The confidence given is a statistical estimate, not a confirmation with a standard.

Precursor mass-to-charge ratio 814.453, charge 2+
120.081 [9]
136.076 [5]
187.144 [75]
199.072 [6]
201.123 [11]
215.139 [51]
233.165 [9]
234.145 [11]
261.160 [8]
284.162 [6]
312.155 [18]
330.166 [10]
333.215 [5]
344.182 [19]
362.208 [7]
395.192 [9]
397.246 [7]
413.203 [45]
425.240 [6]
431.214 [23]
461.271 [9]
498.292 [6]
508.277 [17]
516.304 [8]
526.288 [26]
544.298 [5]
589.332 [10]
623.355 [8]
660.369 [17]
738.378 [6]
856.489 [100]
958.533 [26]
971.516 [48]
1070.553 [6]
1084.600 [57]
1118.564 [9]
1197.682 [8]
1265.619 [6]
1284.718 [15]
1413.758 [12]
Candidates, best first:
1) TIESILDPVAQQVSK: 0.99
Modifications: none
Molecular formula: C71H122N18O25
Bond coverage: 11 of 14
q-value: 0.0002
Observed mass: 1626.891 Da
Ions assigned: 234.145 y2 +SK; 333.215 y3 +V; 461.271 y4 +Q; 589.332 y5 +Q; 660.369 y6 +A; 856.489 y8 +PV; 971.516 y9 +D; 1084.600 y10 +L; 1197.682 y11 +I; 1284.718 y12 +S; 1413.758 y13 +E; 215.139 b2 +TI; 344.182 b3 +E; 431.214 b4 +S; 544.298 b5 +I; 413.203 b4-H2O; 526.288 b5-H2O; 187.144 a2; 516.304 a5; 201.123 SI internal; 312.155 DPV internal; 330.166 IES internal; 425.240 LDPV internal; 623.355 PVAQQV internal

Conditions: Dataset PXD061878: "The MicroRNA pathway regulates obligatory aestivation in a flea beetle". Sample origin: Psylliodes chrysocephalus. The sample: material: whole body, adult females (pool of 4). enzyme=trypsin. Peptides were fragmented with HCD and the spectra were recorded on Q Exactive.